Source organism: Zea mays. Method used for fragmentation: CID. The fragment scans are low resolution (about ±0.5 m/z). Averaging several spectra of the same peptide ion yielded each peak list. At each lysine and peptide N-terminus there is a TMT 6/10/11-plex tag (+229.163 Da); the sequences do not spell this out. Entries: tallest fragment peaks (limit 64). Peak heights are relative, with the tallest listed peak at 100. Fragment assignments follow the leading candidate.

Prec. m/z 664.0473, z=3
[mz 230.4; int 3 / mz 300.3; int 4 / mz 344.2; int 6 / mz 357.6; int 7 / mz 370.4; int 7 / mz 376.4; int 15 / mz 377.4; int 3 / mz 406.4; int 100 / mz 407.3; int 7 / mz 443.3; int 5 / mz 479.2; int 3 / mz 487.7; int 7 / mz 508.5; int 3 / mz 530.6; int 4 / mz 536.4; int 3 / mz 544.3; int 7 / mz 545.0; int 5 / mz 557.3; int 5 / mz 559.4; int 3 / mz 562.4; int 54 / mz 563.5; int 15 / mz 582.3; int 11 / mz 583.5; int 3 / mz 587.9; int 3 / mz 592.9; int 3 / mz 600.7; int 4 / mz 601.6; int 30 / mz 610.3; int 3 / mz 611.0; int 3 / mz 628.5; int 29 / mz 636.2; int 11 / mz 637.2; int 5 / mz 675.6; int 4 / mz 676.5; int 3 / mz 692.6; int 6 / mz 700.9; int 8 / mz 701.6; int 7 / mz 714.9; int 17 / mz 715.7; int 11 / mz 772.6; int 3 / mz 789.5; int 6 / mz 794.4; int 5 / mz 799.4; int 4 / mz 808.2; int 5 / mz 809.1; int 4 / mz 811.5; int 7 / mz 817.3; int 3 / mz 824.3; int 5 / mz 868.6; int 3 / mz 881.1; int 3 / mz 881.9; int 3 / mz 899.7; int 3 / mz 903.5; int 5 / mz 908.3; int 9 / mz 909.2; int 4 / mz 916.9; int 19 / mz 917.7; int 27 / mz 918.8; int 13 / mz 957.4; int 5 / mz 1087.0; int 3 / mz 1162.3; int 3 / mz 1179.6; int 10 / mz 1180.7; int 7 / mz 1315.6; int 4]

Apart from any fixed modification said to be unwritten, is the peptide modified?
No modifications to list.

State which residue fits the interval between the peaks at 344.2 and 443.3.
The gap equals 99.1 and corresponds to valine (V), which has a residue mass of 99.1.

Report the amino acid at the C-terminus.
The residue is lysine (K).

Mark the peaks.
376.4 (y1), 562.4 (y2), 675.6 (y3), 789.5 (y4), 903.5 (y5), 1179.6 (y7), 344.2 (b1), 443.3 (b2), 300.3 (b3^2), 811.5 (b5), 406.4 (b5^2), 487.7 (b6^2), 601.6 (b8^2), 1315.6 (b9), 714.9 (b10^2), 808.2 (b11^2), 794.4 (b5-NH3), 377.4 (y1 13C), 563.5 (y2 13C), 1180.7 (y7 13C)

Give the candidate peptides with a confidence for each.
NVRPDYLNNIWK, 0.99

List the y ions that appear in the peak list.
y1, y2, y3, y4, y5 and y7.

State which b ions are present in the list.
b1, b2, b3, b5, b6, b8, b9, b10 and b11.

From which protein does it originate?
Superoxide dismutase [Mn] 3.1, mitochondrial (SODA.4, P09233), residues 208 to 219; it is shared, with other genes numbering 3.

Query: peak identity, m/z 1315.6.
The peak at m/z 1315.6 is b9: the first 9 residues (NVRPDYLNN), charge 1+.